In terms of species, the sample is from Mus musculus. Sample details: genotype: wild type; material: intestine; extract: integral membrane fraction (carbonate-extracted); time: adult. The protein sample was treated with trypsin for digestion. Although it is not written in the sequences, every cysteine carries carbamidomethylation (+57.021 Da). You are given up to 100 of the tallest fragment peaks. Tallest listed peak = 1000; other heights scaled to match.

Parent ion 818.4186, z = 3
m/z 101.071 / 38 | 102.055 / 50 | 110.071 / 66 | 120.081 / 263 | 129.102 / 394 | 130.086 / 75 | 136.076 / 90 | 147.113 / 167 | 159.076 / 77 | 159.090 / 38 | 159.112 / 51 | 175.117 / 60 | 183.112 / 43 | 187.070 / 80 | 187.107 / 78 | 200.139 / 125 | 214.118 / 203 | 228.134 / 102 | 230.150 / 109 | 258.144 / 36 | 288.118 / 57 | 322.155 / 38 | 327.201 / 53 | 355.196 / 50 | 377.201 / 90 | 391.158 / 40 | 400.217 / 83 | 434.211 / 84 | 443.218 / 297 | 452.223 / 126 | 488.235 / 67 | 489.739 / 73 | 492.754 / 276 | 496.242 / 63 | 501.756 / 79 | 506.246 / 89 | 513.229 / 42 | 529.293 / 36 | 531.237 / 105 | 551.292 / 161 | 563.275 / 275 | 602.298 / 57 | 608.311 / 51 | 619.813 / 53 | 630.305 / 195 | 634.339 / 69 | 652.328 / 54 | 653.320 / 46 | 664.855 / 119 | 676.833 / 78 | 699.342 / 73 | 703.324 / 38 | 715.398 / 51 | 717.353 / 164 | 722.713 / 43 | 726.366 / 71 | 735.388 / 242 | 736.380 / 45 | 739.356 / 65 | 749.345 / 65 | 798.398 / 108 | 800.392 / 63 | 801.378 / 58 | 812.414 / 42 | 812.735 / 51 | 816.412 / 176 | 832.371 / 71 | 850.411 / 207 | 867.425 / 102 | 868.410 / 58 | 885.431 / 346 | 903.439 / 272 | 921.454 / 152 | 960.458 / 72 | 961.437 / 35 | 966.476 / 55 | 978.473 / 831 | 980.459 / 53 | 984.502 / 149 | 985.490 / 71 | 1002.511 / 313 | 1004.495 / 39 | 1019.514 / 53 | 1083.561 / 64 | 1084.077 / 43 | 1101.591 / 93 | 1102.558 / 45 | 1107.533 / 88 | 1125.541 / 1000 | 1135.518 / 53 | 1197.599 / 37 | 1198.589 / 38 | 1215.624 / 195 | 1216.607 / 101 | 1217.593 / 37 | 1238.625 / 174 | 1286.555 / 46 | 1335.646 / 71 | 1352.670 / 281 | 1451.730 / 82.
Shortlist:
#1 DATKDVSVSVVNIFGADTKETEK: 0.99
Chemical formula: C105H173N27O40
Monoisotopic mass: 2452.2333 Da
Precursor error: +0.3 ppm
Share of listed intensity explained: 84%
Bonds covered: 20 of 22
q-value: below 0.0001
Source protein: Mucin-13 (Muc13, P19467)
Protein positions: 342-364
Protein's organism: Mus musculus
Marked peaks: y1 +K (147.113); y3 +TE (377.201); y4 +E (506.246); y5 +K (634.339); y6 +T (735.388); y7 +D (850.411); y8 +A (921.454); y9 +G (978.473); y9²⁺ (489.739); y10 +F (1125.541); y10²⁺ (563.275); y11 +I (1238.625); y11²⁺ (619.813); y12 +N (1352.670); y12²⁺ (676.833); y13 +V (1451.730); y13²⁺ (726.366); y19²⁺ (1019.514); y20²⁺ +K (1083.561); y20³⁺ (722.713); b2 +DA (187.070); b3 +T (288.118); b5 +KD (531.237); b6 +V (630.305); b7 +S (717.353); b8 +V (816.412); b9 +S (903.439); b9²⁺ (452.223); b10 +V (1002.511); b10²⁺ (501.756); b11 +V (1101.591); b11²⁺ (551.292); b12 +N (1215.624); b12²⁺ (608.311); b13²⁺ +I (664.855); y1-H2O (129.102); y1-NH3 (130.086); y2-H2O (258.144); y4-H2O (488.235); y9-H2O (960.458); y9-NH3 (961.437); y10-H2O (1107.533); y12-NH3 (1335.646); b5-H2O (513.229); b7-H2O (699.342); b8-H2O (798.398); b9-H2O (885.431); b9-H2O²⁺ (443.218); b10-H2O (984.502); b10-NH3 (985.490); b10-H2O²⁺ (492.754); b12-H2O (1197.599); b12-NH3 (1198.589); a2 (159.076); precursor-H2O³⁺ (812.414); precursor-NH3³⁺ (812.735); VS-CO internal (159.112); VS internal (187.107); NI-CO internal (200.139); VN internal (214.118); NI internal (228.134); TK internal (230.150); VNI internal (327.201); FGAD internal (391.158); SVVN internal (400.217); imm. E (102.055); imm. F (120.081)